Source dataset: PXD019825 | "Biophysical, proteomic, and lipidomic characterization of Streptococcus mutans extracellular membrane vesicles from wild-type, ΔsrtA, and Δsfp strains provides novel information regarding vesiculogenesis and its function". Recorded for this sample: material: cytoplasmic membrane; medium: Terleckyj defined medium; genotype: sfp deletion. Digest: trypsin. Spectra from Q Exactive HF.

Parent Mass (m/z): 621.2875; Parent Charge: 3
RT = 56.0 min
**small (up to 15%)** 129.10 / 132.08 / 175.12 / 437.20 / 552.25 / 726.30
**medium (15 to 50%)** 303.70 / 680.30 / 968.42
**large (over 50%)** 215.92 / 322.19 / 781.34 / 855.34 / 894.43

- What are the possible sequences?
  NNHAGTMEIITQDDFR
Certainty: very strong

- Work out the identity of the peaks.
  y1 175.12 | y2 322.19 | b4 437.20 | y4 552.25 | y5 680.30 | b7 726.30 | y6 781.34 | b8 855.34 | y7 894.43 | b9 968.42

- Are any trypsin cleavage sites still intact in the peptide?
  Missed cleavages: none.